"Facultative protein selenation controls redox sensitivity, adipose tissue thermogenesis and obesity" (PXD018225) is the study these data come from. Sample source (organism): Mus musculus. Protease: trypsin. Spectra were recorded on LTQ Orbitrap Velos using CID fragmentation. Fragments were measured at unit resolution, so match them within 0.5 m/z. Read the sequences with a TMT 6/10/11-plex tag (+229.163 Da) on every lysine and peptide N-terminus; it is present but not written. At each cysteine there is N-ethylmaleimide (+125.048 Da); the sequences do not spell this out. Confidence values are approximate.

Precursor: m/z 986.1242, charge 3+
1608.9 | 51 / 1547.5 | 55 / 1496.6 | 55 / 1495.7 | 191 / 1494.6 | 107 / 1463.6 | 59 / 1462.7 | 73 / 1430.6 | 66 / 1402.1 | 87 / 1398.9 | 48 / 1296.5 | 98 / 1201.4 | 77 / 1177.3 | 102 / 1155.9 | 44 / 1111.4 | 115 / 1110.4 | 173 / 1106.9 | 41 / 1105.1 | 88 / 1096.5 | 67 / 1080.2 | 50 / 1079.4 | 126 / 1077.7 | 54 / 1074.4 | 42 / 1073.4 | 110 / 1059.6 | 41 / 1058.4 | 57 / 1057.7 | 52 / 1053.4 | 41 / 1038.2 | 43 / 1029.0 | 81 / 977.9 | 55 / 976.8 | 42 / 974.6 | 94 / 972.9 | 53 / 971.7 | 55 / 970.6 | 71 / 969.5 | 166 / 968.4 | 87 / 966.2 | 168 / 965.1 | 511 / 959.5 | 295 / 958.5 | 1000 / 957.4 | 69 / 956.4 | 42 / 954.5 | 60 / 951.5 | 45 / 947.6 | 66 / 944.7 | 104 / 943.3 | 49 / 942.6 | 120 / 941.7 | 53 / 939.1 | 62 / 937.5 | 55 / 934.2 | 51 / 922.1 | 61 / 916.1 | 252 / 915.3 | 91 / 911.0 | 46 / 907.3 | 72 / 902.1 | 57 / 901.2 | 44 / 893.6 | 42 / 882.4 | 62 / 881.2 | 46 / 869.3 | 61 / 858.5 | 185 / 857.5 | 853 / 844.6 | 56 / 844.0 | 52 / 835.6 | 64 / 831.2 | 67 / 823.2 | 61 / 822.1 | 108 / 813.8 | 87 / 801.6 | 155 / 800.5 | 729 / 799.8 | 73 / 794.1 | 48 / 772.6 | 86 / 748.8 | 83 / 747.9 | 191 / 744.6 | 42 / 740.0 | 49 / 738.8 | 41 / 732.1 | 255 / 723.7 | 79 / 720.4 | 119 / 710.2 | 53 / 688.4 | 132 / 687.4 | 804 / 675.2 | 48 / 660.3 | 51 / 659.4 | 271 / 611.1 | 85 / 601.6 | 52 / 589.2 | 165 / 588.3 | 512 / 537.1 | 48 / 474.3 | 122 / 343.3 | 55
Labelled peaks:
y4	882.4
y5 +C	1110.4
y6 +W	1296.5
y8 +PT	1494.6
y8++	747.9
y11++ +FQN	942.6
b5	844.6
b7 +TQ	1073.4
b8++ +F	611.1
b10 +QN	1462.7
b10++	732.1
b16++	1177.3
b12-H2O++	822.1
b14-H2O++	1029.0
b7 13C	1074.4
y5 13C	1111.4
b10 13C	1463.6
Candidate sequences:
#1 HSFQDTQFQNPTWCDYCK [0.90]
Mods: only the fixed ones | Chemical formula: C127[13C]8H188N30[15N]2O39S2 | Monoisotopic mass: 2955.3362 Da | Precursor mass error: +4.9 ppm | Explained intensity: 15% | Bond coverage: 8 of 17 | Precursor neutral mass: 2955.351 Da